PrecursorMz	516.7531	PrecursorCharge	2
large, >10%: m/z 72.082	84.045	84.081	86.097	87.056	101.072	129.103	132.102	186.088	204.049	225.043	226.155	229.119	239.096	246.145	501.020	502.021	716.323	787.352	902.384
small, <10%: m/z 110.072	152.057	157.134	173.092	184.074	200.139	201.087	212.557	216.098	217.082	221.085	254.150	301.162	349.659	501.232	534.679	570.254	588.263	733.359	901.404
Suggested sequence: KENESQANL (secure)
PTMs: none; Calculated mass: 1031.4884 Da; Error: +3.2 ppm; Explained intensity: 39%; Bond coverage: 5 of 8; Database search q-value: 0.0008; Source protein: EF-hand calcium-binding domain-containing protein 7 (EFCAB7, A8K855); Taxon: Homo sapiens; Observed mass: 1031.492 Da; Order not shown by the fragments: K1-E4
Fragment matches:
m/z 84.045: imm E-H2O
m/z 84.081: imm K-NH3
m/z 86.097: imm L/I
m/z 87.056: imm N
m/z 101.072: imm Q
m/z 132.102: y(1)+
m/z 229.119: y(2)-NH3+
m/z 246.145: y(2)+
m/z 349.659: b(6)-H2O++
m/z 501.232: b(4)+
m/z 570.254: b(5)-H2O+
m/z 588.263: b(5)+
m/z 716.323: b(6)+
m/z 901.404: b(8)+

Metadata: Taxon: Homo sapiens. Experimental condition: strain: HAP1; material: cultured cells; extract: HLA class I immunopeptides (W6/32 immunoprecipitation). Proteolytic digestion was not part of the sample preparation. Instrument: Q Exactive HF, HCD.